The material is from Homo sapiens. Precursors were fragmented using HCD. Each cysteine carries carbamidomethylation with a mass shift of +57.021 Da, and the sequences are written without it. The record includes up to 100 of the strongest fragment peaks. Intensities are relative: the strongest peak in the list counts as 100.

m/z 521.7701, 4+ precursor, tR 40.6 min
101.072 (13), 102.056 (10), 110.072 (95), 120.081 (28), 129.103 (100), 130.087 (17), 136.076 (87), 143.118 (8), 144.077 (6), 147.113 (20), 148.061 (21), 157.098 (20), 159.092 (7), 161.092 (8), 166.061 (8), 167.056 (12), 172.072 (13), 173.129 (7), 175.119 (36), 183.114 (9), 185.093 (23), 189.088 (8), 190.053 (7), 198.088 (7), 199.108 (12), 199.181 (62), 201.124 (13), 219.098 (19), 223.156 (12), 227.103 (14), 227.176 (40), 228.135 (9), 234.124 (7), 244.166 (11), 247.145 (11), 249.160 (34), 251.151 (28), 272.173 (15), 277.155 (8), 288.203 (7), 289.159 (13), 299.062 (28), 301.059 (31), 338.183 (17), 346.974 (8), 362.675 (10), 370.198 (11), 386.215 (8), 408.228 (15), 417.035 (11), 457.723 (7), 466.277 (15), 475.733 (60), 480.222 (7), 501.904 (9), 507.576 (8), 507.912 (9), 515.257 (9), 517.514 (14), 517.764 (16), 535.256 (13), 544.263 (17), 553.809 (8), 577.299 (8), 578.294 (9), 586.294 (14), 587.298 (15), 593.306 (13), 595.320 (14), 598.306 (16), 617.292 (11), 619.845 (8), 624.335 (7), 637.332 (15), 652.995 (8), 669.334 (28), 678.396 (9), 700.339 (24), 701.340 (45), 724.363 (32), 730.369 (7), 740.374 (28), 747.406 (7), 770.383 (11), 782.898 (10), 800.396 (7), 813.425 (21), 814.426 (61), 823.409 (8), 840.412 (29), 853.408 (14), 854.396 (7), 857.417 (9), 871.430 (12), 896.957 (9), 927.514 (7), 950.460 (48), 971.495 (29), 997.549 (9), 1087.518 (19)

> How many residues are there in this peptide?
Residue count: 16.

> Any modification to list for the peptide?
The answer is no.

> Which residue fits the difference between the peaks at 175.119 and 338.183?
Delta = 163.064; match: tyrosine (Y) (residue mass 163.063).

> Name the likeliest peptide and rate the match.
KYLDNIHLHPEEEKYR, probability 99%

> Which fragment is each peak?
102.06: immonium E; 110.07: immonium H; 136.08: immonium Y; 175.12: y1; 289.16: y4-H2O²⁺; 338.18: y2; 466.28: y3; 475.73: y7²⁺; 480.22: internal DNIH; 517.51: precursor-NH3⁴⁺; 517.76: precursor-NH3⁴⁺ isotope; 535.26: y8-H2O²⁺; 544.26: y8²⁺; 578.29: y4-NH3; 595.32: y4; 598.31: y14³⁺; 617.29: b5-NH3; 669.33: y10²⁺; 724.36: y5; 747.41: b6; 782.90: y12²⁺; 840.41: y13²⁺; 853.41: y6; 896.96: y14²⁺; 950.46: y7; 997.55: b8; 1087.52: y8

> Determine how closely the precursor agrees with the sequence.
The theoretical m/z is 521.7694, which gives an error of +1.2 ppm.

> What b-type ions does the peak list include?
b6 and b8.

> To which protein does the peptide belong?
UBX domain-containing protein 6 (UBXN6, Q9BZV1), residues 180 to 195.